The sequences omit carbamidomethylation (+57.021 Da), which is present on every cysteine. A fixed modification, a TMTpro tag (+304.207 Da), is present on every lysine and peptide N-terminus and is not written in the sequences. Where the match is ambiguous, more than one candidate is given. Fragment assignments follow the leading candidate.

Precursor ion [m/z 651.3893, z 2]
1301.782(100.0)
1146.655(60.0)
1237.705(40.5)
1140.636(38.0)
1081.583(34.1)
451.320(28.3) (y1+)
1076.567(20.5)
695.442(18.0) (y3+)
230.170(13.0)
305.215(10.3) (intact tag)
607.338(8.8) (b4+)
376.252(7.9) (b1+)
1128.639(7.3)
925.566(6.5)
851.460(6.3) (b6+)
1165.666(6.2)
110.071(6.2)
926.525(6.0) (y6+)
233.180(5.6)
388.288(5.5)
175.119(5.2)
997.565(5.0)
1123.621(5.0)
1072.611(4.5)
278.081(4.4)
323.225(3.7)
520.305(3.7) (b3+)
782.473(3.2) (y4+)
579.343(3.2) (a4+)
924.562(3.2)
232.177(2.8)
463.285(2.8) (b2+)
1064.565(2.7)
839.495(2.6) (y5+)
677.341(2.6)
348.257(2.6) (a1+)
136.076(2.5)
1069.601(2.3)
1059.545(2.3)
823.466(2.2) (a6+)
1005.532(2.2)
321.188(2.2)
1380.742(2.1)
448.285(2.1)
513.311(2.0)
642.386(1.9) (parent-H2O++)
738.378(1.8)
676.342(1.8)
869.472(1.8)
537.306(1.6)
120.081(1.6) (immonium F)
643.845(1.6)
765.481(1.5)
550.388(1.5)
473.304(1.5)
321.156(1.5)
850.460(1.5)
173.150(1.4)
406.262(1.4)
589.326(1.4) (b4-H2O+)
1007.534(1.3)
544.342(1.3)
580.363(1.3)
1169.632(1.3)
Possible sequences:
* ASGSPFK - 95%
Mods: only the fixed ones | Mass error: +0.3 ppm | Matched intensity: 21% | Cleavages seen: 5 of 6 | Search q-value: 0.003 | Observed mass: 1300.764 Da | Peptide ends: one end was not made by the enzyme | Order not shown by the fragments: P5-F6

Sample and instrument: The specimen is from Rattus norvegicus. Recorded for this sample: material: hippocampus; time: young adult (8 weeks old at start); tmt mix: ethanol gavage and water gavage rats; fraction: 12. Protein cleavage by trypsin. Recorded on Q Exactive HF.